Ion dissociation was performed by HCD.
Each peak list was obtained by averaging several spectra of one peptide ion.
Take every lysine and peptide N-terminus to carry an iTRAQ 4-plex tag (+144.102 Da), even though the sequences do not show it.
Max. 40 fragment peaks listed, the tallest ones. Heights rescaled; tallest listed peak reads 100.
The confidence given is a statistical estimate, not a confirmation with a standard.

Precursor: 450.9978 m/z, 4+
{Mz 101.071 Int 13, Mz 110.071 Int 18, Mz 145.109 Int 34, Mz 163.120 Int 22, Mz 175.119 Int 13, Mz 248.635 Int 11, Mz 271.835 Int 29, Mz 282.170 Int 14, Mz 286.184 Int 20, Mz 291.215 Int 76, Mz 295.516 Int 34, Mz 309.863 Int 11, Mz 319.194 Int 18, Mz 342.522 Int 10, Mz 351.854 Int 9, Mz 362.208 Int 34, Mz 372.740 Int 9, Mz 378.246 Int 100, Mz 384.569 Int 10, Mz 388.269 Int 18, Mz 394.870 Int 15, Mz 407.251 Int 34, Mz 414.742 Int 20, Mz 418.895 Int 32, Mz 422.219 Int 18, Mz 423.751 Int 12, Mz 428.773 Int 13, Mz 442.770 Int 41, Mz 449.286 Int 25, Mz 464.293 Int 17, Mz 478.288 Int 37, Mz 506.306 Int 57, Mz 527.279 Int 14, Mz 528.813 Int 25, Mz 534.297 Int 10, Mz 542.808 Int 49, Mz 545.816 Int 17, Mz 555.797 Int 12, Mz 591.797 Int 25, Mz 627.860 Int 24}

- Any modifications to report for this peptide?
  Yes. Modification list: phosphorylation on S5.

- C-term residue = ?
  Lysine, symbol K.

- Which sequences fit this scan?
  GRKNS[+79.9663]AAELGASK
Confidence: very strong, 99%
Other contenders: none

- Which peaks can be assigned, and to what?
  291.215 y1 +K; 378.246 y2 +S; 449.286 y3 +A; 506.306 y4 +G; 372.740 b4++; 527.279 b7++ +S[+79.9663]AA; 351.854 b7+++; 591.797 b8++ +E; 394.870 b8+++; 407.251 b5-H3PO4++; 442.770 b6-H3PO4++; 478.288 b7-H3PO4++; 542.808 b8-H3PO4++; 627.860 b10-H3PO4++; 145.109 whole tag

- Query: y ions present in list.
  y1, y2, y3 and y4.

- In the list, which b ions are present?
  b4, b7 and b8.